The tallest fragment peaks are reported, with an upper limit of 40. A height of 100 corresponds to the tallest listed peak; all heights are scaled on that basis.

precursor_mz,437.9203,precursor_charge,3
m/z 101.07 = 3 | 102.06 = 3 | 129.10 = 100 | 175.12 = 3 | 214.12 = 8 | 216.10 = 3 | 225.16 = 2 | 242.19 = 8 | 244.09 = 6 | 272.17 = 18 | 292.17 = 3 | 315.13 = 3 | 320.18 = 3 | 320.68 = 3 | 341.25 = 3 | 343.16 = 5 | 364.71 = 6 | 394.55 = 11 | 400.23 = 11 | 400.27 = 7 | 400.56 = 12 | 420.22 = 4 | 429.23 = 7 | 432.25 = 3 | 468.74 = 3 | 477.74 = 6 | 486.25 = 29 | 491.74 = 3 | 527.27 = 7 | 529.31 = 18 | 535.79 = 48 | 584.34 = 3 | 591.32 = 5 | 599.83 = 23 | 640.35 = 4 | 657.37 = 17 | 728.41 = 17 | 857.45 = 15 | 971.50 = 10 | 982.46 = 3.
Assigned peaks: y_1 175.12; y_2 272.17; y_4 529.31; y_5 657.37; y_6 728.41; y_6^2+ 364.71; y_7 857.45; y_7^2+ 429.23; y_8 971.50; y_8^2+ 486.25; y_9^2+ 535.79; y_10^2+ 599.83; y_10^3+ 400.23; b_2 242.19; b_3 341.25; b_5 584.34; y_5-NH3 640.35; y_5-H2O^2+ 320.18; y_5-NH3^2+ 320.68; y_7-H2O^2+ 420.22; y_8-NH3^2+ 477.74; y_9-NH3^2+ 527.27; y_10-NH3^2+ 591.32; b_2-NH3 225.16; prec-NH3^3+ 432.25; internal-VN 214.12; internal-NE-CO 216.10; internal-NE 244.09; internal-NEA 315.13; internal-VNE 343.16; imm(Q) 101.07; imm(E) 102.06; y_10^3+ M+1 400.56
Best candidate: LKVNEAQEKPR
Match confidence: high
PTMs: none | Chemical formula: C56H98N18O18 | Precursor mass error: +6.4 ppm | Explained intensity: 71% | Backbone bonds with an ion: 9 of 10 | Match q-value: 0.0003 | Protein match: RNA-binding protein (C3Y92_15630, A0A4V0YR51) | Residues: 73-83 | Peptide ends: one end was not made by the enzyme | Order not shown by the fragments: E8-K9

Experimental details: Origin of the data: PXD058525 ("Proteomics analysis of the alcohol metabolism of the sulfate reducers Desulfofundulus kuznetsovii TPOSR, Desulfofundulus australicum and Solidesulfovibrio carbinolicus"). Sample details: material: cells; genotype: wild type; treatment: electron donor: ethanol; dose: 20 mM; medium: sulfate basal medium with cobalt and vitamin B12; time: mid-exponential phase. The protein sample was treated with trypsin for digestion. The mass spectrometer used was Orbitrap Exploris 480, with HCD as the fragmentation method.